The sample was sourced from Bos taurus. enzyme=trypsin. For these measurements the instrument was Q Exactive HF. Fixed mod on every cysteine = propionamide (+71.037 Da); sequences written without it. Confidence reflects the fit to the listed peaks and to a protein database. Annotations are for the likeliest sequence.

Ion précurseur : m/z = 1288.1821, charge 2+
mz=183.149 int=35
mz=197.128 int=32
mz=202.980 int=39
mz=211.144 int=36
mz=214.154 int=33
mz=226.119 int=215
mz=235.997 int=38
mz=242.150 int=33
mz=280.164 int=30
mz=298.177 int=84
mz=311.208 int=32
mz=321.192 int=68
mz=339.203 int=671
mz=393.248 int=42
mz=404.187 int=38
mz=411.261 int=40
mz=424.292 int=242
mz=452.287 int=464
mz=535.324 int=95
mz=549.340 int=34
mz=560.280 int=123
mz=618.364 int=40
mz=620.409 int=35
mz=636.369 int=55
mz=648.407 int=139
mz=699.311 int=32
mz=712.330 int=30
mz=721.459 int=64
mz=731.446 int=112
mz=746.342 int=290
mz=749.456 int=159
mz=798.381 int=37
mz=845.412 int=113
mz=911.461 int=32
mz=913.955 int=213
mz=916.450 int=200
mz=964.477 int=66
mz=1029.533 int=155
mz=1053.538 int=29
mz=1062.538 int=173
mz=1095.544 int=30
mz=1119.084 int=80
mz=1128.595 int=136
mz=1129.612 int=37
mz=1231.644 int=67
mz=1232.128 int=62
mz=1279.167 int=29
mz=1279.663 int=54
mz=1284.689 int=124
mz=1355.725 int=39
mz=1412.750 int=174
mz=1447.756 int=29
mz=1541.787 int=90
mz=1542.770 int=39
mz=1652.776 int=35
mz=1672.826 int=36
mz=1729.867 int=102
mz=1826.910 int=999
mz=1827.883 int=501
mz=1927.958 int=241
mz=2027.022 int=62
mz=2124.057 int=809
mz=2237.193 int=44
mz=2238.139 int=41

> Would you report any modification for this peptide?
No modification to report.

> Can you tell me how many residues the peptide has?
Residue count: 26.

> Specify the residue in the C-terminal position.
R, arginine.

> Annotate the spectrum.
183.149	a2
197.128	int PV
211.144	b2
214.154	int QL-CO
226.119	int PQ
242.150	int QL
280.164	int PVT-H2O
298.177	int PVT
311.208	a3
321.192	b3-H2O
339.203	b3
404.187	y3
411.261	int LPVT
424.292	a4
452.287	b4
535.324	int PQLPV
549.340	b5
560.280	y5
620.409	a6
636.369	int PQLPVT
648.407	b6
721.459	a7
731.446	b7-H2O
746.342	y7
749.456	b7
845.412	y8
913.955	y19(2+)
916.450	y9
964.477	y20(2+)
1029.533	y10
1053.538	y22-H2O(2+)
1062.538	y22(2+)
1119.084	y23(2+)
1128.595	y11
1231.644	y25(2+)
1279.167	precursor-H2O(2+)
1279.663	precursor-NH3(2+)
1284.689	y13
1355.725	y14
1412.750	y15
1447.756	b15
1541.787	y16
1672.826	y17
1729.867	y18
1826.910	y19
1927.958	y20
2027.022	y21
2124.057	y22

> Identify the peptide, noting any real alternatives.
LPQLPVTPGMEGAGVVIAVGEGVNDR
Confidence: high, 99%

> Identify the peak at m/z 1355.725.
mz=1355.725; ion=y14; description=the last 14 residues (AGVVIAVGEGVNDR), charge 1+

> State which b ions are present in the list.
b2, b3, b4, b5, b6, b7 and b15.

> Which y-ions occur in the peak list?
y3, y5, y7, y8, y9, y10, y11, y13, y14, y15, y16, y17, y18, y19, y20, y21, y22, y23 and y25.

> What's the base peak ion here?
m/z 1826.910: y19, the last 19 residues (PGMEGAGVVIAVGEGVNDR), charge 1+.